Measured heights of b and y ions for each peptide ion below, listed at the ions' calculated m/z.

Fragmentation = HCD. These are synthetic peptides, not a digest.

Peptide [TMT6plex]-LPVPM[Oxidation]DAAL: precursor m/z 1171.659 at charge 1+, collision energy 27
[
343.25 0.37 <b1+>
440.31 0.06 <b2+>
539.38 1.00 <b3+>
633.29 0.63 <y6+>
732.36 0.01 <y7+>
783.46 0.03 <b5+>
829.41 0.52 <y8+>
898.49 0.29 <b6+>
969.53 0.08 <b7+>
1040.56 0.12 <b8+>
]

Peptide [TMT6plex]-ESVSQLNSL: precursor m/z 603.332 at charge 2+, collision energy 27
[
132.10 0.04 <y1+>
219.13 0.36 <y2+>
333.18 0.16 <y3+>
359.21 0.01 <b1+>
446.26 0.06 <y4+>
545.31 0.35 <b3+>
574.32 0.02 <y5+>
632.35 0.23 <b4+>
760.40 1.00 <b5+>
873.49 0.72 <b6+>
987.53 0.31 <b7+>
1074.56 0.03 <b8+>
]

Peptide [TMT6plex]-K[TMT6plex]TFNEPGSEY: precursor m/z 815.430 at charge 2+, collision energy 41
[
182.08 0.42 <y1+>
311.12 0.04 <y2+>
398.16 0.03 <y3+>
455.18 0.01 <y4+>
539.82 1.00 <b5++>
552.23 0.26 <y5+>
587.43 0.89 <b1+>
588.34 0.44 <b6++>
616.86 0.43 <b7++>
660.37 0.07 <b8++>
688.48 0.33 <b2+>
724.89 0.04 <b9++>
835.54 0.19 <b3+>
949.59 0.78 <b4+>
1078.63 0.28 <b5+>
1232.70 0.03 <b7+>
]

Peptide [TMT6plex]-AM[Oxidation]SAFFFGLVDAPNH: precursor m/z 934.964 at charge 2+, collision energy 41
[
156.08 1.00 <y1+>
270.12 0.27 <y2+>
301.21 0.21 <b1+>
367.17 0.42 <y3+>
438.21 0.13 <y4+>
448.24 0.05 <b2+>
535.27 0.06 <b3+>
553.24 0.04 <y5+>
606.31 0.18 <b4+>
652.30 0.02 <y6+>
753.38 0.27 <b5+>
822.41 0.01 <y8+>
900.45 0.17 <b6+>
1047.52 0.04 <b7+>
1104.54 0.13 <b8+>
1217.62 0.03 <b9+>
]

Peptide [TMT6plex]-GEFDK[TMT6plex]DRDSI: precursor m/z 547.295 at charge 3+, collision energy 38
[
132.10 0.16 <y1+>
219.13 0.17 <y2+>
287.19 0.08 <b1+>
416.23 0.36 <b2+>
481.78 1.00 <y6++>
490.26 0.56 <y4+>
518.30 0.41 <b5++>
539.29 0.06 <y7++>
563.30 0.11 <b3+>
575.81 0.90 <b6++>
605.29 0.03 <y5+>
612.82 0.14 <y8++>
677.35 0.09 <y9++>
678.33 0.50 <b4+>
711.37 0.02 <b8++>
]

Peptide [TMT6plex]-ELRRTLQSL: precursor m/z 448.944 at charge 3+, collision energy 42
[
132.10 0.90 <y1+>
219.13 0.44 <y2+>
314.70 0.15 <b3++>
359.21 1.00 <b1+>
392.75 0.10 <b4++>
437.27 0.48 <y7++>
460.28 0.03 <y4+>
472.30 0.20 <b2+>
493.81 0.21 <y8++>
499.82 0.87 <b6++>
563.85 0.11 <b7++>
628.40 0.07 <b3+>
717.43 0.03 <y6+>
]

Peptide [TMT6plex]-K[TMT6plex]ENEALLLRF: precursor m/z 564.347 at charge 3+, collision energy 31
[
166.09 0.08 <y1+>
294.22 0.07 <b1++>
322.19 0.03 <y2+>
358.74 0.22 <b2++>
415.76 0.10 <b3++>
435.27 0.02 <y3+>
480.28 0.35 <b4++>
515.80 0.42 <b5++>
548.36 0.08 <y4+>
572.34 1.00 <b6++>
628.88 0.90 <b7++>
661.44 0.11 <y5+>
685.43 0.31 <b8++>
732.48 0.21 <y6+>
861.52 0.07 <y7+>
975.56 0.13 <y8+>
1104.60 0.06 <y9+>
]

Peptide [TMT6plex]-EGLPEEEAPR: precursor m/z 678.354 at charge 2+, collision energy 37
[
175.12 0.73 <y1+>
272.17 0.23 <y2+>
343.21 0.58 <y3+>
359.21 0.40 <b1+>
416.23 0.33 <b2+>
472.25 0.35 <y4+>
529.32 1.00 <b3+>
601.29 0.25 <y5+>
755.41 0.36 <b5+>
827.39 0.69 <y7+>
884.46 0.42 <b6+>
940.47 0.14 <y8+>
997.49 0.47 <y9+>
1013.50 0.62 <b7+>
1084.54 0.37 <b8+>
]

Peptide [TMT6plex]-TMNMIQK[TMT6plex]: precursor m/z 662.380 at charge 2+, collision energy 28
[
331.22 0.84 <b1+>
376.28 0.94 <y1+>
462.26 0.60 <b2+>
504.33 1.00 <y2+>
576.30 0.48 <b3+>
617.42 0.70 <y3+>
707.34 0.78 <b4+>
748.46 0.42 <y4+>
820.43 0.72 <b5+>
862.50 0.55 <y5+>
948.48 0.53 <b6+>
993.54 0.47 <y6+>
]

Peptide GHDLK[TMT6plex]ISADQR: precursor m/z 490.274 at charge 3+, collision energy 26
[
175.12 0.15 <y1+>
195.09 0.38 <b2+>
303.18 0.54 <y2+>
310.11 0.15 <b3+>
390.73 0.50 <b5++>
423.20 0.04 <b4+>
447.27 0.35 <b6++>
489.24 0.08 <y4+>
523.81 0.12 <y7++>
576.27 0.31 <y5+>
580.35 0.27 <y8++>
583.82 0.46 <b9++>
637.87 1.00 <y9++>
689.36 0.23 <y6+>
]

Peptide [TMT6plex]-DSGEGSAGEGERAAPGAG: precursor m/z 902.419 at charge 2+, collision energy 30
[
147.08 0.01 <y2+>
204.10 0.03 <y3+>
301.15 0.95 <y4+>
345.20 0.93 <b1+>
372.19 0.11 <y5+>
432.23 0.21 <b2+>
489.25 0.11 <b3+>
599.33 0.31 <y7+>
618.29 0.52 <b4+>
675.31 0.10 <b5+>
681.31 0.42 <b12++>
716.83 0.23 <b13++>
728.37 0.03 <y8+>
752.35 1.00 <b14++>
762.35 0.17 <b6+>
785.39 0.49 <y9+>
800.87 0.09 <b15++>
829.38 0.19 <b16++>
833.38 0.22 <b7+>
864.90 0.49 <b17++>
890.41 0.09 <b8+>
914.43 0.04 <y10+>
971.45 0.13 <y11+>
1019.45 0.36 <b9+>
1042.49 0.10 <y12+>
1076.47 0.03 <b10+>
1129.52 0.06 <y13+>
1186.54 0.29 <y14+>
1205.51 0.11 <b11+>
1315.59 0.03 <y15+>
1372.61 0.11 <y16+>
1459.64 0.31 <y17+>
1503.69 0.09 <b14+>
]

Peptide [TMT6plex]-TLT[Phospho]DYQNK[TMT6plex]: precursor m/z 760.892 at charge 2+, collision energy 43
[
331.22 1.00 <b1+>
376.28 0.58 <y1+>
444.30 0.33 <b2+>
490.32 0.47 <y2+>
618.38 0.27 <y3+>
781.44 0.38 <y4+>
896.47 0.12 <y5+>
]

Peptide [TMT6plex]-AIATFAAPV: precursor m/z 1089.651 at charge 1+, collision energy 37
[
215.14 0.15 <y2+>
286.18 0.03 <y3+>
301.21 0.87 <b1+>
414.29 0.80 <b2+>
485.33 0.84 <b3+>
586.38 1.00 <b4+>
733.44 0.69 <b5+>
804.48 0.68 <b6+>
875.52 0.14 <b7+>
]

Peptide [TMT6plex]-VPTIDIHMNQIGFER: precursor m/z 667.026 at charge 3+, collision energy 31
[
175.12 0.14 <y1+>
304.16 0.02 <y2+>
329.24 0.41 <b1+>
451.23 0.02 <y3+>
503.30 0.42 <b7++>
508.25 0.19 <y4+>
527.34 0.09 <b3+>
566.27 0.45 <y9++>
568.82 0.11 <b8++>
621.34 0.14 <y5+>
622.81 0.41 <y10++>
625.84 0.11 <b9++>
640.42 0.05 <b4+>
680.33 0.02 <y11++>
689.87 0.14 <b10++>
746.41 0.03 <b11++>
749.39 0.09 <y6+>
755.45 1.00 <b5+>
774.92 0.03 <b12++>
835.92 0.08 <y14++>
863.44 0.39 <y7+>
868.53 0.41 <b6+>
912.98 0.02 <b14++>
994.48 0.44 <y8+>
1131.54 0.08 <y9+>
]